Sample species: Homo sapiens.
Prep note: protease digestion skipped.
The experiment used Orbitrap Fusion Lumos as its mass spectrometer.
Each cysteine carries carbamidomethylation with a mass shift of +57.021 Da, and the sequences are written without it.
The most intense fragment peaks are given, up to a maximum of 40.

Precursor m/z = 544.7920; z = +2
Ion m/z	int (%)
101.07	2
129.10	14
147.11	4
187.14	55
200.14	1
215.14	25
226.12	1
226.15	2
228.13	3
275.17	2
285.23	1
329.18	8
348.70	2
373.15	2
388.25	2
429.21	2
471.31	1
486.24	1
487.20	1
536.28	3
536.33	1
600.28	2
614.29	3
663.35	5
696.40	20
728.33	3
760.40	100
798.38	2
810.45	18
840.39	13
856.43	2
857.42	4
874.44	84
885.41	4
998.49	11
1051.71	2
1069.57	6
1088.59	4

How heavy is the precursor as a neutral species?
In daltons, 1087.569, from (m/z − 1.00728) × 2.

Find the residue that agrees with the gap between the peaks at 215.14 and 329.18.
The gap equals 114.04 and corresponds to asparagine (N), which has a residue mass of 114.04.

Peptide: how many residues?
The peptide has 9 residues.

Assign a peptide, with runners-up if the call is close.
TLNPQM[Oxidation]LQK
Confidence in the match: firm, 99%

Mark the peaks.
{"immonium Q": 101.07, "y1-H2O": 129.10, "y1": 147.11, "a2": 187.14, "int. LN-CO": 200.14, "b2": 215.14, "int. PQ": 226.12, "int. LN": 228.13, "y2": 275.17, "b3": 329.18, "int. PQM[Oxidation]": 373.15, "y3": 388.25, "y7-NH3^2": 429.21, "int. PQM[Oxidation]L": 486.24, "int. NPQM[Oxidation]": 487.20, "precursor-NH3^2": 536.28, "int. PQM[Oxidation]LQ": 614.29, "y5": 663.35, "y6-CH4SO": 696.40, "y6": 760.40, "y7-CH4SO": 810.45, "y7-NH3": 857.42, "y7": 874.44}

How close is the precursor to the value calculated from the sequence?
Using the theoretical m/z of 544.7921, one obtains an error of -0.1 ppm.

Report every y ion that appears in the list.
y1, y2, y3, y5, y6 and y7.

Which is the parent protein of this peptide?
Protein SDA1 homolog (SDAD1, Q9NVU7), residues 441 to 449.

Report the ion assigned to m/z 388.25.
The peak at m/z 388.25 belongs to y3, i.e. the last 3 residues (LQK), charge 1+.